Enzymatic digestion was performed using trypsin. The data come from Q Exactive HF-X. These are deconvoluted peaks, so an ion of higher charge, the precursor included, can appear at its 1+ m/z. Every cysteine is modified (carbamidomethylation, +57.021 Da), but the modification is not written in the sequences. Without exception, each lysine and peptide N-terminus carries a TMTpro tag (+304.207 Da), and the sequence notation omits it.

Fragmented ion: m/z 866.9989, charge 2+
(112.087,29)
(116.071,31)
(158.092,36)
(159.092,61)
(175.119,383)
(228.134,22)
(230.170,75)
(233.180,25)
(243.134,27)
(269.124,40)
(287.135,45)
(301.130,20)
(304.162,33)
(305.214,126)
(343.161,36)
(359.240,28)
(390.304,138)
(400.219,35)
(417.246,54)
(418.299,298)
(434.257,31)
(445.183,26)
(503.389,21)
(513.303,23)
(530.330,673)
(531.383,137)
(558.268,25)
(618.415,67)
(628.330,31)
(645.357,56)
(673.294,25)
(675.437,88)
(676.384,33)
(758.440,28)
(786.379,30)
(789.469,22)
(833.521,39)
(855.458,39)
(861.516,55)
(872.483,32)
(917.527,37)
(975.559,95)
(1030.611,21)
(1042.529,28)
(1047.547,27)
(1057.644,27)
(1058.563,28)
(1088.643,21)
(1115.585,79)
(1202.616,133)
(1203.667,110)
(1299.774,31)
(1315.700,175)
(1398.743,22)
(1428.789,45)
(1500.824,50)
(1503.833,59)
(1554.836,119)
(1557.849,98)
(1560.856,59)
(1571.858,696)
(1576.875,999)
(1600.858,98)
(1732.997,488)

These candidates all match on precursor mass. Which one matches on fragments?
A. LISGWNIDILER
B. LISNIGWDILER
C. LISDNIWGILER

Option A. Ion types: b and y; matched: 19 for A, 13 for B and 11 for C.

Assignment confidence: 99%
Ion assignments: R-NH3 immonium = 112.087 | y1-NH3 = 158.092 | W immonium = 159.092 | y1 = 175.119 | int. NI = 228.134 | int. LE = 243.134 | y2-NH3 = 287.135 | int. WN = 301.130 | y2 = 304.162 | whole tag = 305.214 | int. NID = 343.161 | a1 = 390.304 | y3-NH3 = 400.219 | y3 = 417.246 | b1 = 418.299 | int. SGWN = 445.183 | a2 = 503.389 | y4-NH3 = 513.303 | y4 = 530.330 | b2 = 531.383 | b3 = 618.415 | y5-NH3 = 628.330 | y5 = 645.357 | b4 = 675.437 | y6 = 758.440 | a5 = 833.521 | y7-NH3 = 855.458 | b5 = 861.516 | y7 = 872.483 | b6 = 975.559 | y8 = 1058.563 | b7 = 1088.643 | y9 = 1115.585 | y10 = 1202.616 | b8 = 1203.667 | y11 = 1315.700 | precursor = 1732.997